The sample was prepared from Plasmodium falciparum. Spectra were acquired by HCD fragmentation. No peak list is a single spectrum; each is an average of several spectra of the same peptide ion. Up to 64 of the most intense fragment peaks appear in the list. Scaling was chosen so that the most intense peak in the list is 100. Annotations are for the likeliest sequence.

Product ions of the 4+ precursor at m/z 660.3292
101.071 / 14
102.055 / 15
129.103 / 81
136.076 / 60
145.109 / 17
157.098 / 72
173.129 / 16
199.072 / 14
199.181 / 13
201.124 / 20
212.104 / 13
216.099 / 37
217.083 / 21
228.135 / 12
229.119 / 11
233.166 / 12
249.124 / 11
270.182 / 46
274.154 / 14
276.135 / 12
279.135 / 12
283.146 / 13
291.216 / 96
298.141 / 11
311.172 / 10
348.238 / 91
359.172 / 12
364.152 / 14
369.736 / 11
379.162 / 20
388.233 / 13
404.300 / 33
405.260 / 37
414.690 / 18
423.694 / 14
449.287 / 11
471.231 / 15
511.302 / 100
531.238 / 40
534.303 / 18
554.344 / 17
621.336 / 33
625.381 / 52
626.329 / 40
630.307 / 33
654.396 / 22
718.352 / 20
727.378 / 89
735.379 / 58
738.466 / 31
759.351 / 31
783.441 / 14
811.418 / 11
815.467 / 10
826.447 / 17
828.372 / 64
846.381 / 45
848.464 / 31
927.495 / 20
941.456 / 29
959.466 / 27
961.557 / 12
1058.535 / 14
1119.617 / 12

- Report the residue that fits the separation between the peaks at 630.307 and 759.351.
  It works out to 129.044, which fits glutamate (E) (residue mass 129.043).

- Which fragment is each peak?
  101.071 = immonium Q, 102.055 = immonium E, 136.076 = immonium Y, 145.109 = intact tag, 173.129 = SL-CO internal, 199.072 = ES-H2O internal, 201.124 = SL internal, 216.099 = SQ internal, 217.083 = ES internal, 229.119 = VE internal, 274.154 = b1, 276.135 = FQ internal, 291.216 = y1, 348.238 = y2, 379.162 = SQY internal, 511.302 = y3, 531.238 = b3, 626.329 = y4, 630.307 = b4, 727.378 = y5, 759.351 = b5, 826.447 = y6, 828.372 = b6-H2O, 846.381 = b6, 927.495 = y7, 941.456 = b7-H2O, 959.466 = b7, 1058.535 = b8

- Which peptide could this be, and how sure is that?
  [iTRAQ4plex]-EPC[Carbamidomethyl]VESLVSQYFQTVTDYGK[iTRAQ4plex]
Probability correct: 0.99
Other possibilities: none

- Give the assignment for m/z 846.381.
  For m/z 846.381, the assignment is b6: the first 6 residues (EPCVES), charge 1+.

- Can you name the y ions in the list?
  y1, y2, y3, y4, y5, y6 and y7.

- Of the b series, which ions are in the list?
  b1, b3, b4, b5, b6, b7 and b8.